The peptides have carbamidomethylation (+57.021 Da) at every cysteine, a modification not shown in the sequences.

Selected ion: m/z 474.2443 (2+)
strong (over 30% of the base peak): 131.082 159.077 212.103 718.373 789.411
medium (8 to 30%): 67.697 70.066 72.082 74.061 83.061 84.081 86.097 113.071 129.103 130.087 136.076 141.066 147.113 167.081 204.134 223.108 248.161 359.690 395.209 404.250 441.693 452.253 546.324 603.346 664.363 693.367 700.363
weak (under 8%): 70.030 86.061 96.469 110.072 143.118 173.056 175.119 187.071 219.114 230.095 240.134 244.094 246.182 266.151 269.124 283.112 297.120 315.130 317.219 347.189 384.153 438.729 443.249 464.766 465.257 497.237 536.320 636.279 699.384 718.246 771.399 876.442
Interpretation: ASAN(deam)GAASLGK (0.99)
Molecular formula: C38H66N12O16
Monoisotopic mass: 946.4720 Da
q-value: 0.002
Species: Pristionchus pacificus
Assigned peaks:
mz,ion
84.081,Imm-K-NH3
86.097,Imm-L/I
129.103,y1-H2O
130.087,y1-NH3
131.082,a2
141.066,b2-H2O
147.113,y1
159.077,b2
173.056,internal N(deam)G
187.071,internal AN(deam)
204.134,y2
212.103,b3-H2O
244.094,internal AN(deam)G
315.130,internal AN(deam)GA
317.219,y3
359.690,y8++
384.153,b5-H2O
395.209,y9++
404.250,y4
438.729,y10++
546.324,y6
603.346,y7
700.363,y8-H2O
718.373,y8
771.399,y9-H2O
789.411,y9
876.442,y10

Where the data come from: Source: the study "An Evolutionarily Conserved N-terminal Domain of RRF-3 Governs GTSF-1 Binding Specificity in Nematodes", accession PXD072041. Species listed for the study: Caenorhabditis briggsae and Pristionchus pacificus. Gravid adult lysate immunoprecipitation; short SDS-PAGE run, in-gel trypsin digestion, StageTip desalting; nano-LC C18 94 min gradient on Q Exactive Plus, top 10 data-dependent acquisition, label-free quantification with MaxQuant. Sample conditions: material: whole animals (gravid adults); genotype: wild type; treatment: IgG control (rabbit IgG); time: adult; extract: immunoprecipitation. The proteins underwent trypsin digestion. The mass spectrometer used was Q Exactive Plus, with HCD as the fragmentation method.